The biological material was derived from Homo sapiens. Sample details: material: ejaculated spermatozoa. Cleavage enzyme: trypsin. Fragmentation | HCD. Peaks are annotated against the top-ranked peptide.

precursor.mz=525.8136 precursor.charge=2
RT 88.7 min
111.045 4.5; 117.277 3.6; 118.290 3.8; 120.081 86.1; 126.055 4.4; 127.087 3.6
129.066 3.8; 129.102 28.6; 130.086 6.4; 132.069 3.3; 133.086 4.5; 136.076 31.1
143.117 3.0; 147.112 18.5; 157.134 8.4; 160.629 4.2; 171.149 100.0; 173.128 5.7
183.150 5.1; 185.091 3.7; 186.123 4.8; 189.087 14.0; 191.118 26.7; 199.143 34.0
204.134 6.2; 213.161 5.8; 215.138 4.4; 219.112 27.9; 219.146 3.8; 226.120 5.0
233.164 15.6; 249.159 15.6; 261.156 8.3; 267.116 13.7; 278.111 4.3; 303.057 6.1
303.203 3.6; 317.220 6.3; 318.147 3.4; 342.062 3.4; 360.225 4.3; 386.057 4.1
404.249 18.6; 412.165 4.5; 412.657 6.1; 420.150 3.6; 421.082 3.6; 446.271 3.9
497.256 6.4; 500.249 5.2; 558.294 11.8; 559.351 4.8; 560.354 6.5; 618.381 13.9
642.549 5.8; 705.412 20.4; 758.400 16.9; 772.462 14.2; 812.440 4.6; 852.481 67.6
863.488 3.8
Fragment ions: [(120.081, "imm(F)"), (129.102, "y1-H2O"), (130.086, "y1-NH3"), (147.112, "y1"), (171.149, "a2"), (186.123, "y2-H2O"), (189.087, "int. ST"), (199.143, "b2"), (204.134, "y2"), (215.138, "int. TI"), (317.220, "y3"), (404.249, "y4"), (618.381, "y6"), (705.412, "y7"), (852.481, "y8")]
Candidate: VVFSTISLGK, probability 99%
PTMs: none | Elemental formula: C49H83N11O14 | Error: +0.5 ppm | Protein: Putative tyrosine-protein phosphatase TPTE (TPTE, P56180) | Organism: Homo sapiens | Residues whose order the peaks leave open: T5-I6